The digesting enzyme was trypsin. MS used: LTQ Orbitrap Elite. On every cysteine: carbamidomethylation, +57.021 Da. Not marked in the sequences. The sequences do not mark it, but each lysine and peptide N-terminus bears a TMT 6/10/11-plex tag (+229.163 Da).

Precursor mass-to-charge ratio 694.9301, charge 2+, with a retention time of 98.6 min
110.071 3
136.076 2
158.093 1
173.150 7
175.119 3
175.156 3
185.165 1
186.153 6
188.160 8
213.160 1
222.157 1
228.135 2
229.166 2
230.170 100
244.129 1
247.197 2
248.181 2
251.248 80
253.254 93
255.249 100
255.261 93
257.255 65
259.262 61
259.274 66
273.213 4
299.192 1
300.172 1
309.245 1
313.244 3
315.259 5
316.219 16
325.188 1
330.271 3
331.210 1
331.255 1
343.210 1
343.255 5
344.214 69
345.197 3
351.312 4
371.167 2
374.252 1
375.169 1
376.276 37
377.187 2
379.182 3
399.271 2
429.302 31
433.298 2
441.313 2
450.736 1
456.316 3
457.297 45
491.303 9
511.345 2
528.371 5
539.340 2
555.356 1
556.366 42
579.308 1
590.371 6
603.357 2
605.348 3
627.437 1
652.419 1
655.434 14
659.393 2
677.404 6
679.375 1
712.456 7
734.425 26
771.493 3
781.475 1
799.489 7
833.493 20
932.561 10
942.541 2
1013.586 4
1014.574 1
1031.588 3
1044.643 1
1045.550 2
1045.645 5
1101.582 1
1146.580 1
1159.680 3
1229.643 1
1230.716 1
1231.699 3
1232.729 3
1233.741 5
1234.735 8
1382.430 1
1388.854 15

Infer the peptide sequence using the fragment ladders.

From precursor m/z 694.9301 and charge 2+, the neutral mass comes to 1387.846 Da.

From the C-terminus, the y series, with water plus one proton (19.018) as its origin:
y1 376.276: +357.258 = K(+229.16)
y2 491.303: +115.027 = D
y3 590.371: +99.068 = V
y4 677.404: +87.033 = S
y5 734.425: +57.021 = G
y6 833.493: +99.068 = V
y7 932.561: +99.068 = V
y8 1045.645: +113.084 = L/I
From the last y ion to the intact peptide (MH+): 343.21 = N with the terminal +229.16

The b series goes from the N-terminus, and its starting value is a proton (1.007):
b1 344.214: +343.207 = N with the terminal +229.16
b2 457.297: +113.083 = L/I
b3 556.366: +99.069 = V
b4 655.434: +99.068 = V
b5 712.456: +57.022 = G
b6 799.489: +87.033 = S
b8 1013.586: +214.097 = possibly D + V (order not shown)
From the end of the b ladder to the whole peptide (MH+, less water): 357.26 = K(+229.16)

Peptide: NIVVGSVDK | calculated mass: 1387.844 Da. The ladders do not distinguish L from I.

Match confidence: 99%
Fragment annotation: 376.276 -> y1, 491.303 -> y2, 590.371 -> y3, 677.404 -> y4, 734.425 -> y5, 833.493 -> y6, 932.561 -> y7, 1045.645 -> y8, 344.214 -> b1, 457.297 -> b2, 556.366 -> b3, 655.434 -> b4, 712.456 -> b5, 799.489 -> b6, 1013.586 -> b8, 659.393 -> y4-H2O, 539.340 -> b3-NH3, 781.475 -> b6-H2O, 316.219 -> a1, 429.302 -> a2, 528.371 -> a3, 627.437 -> a4, 771.493 -> a6, 1388.854 -> p, 244.129 -> int VGS, 230.170 -> whole tag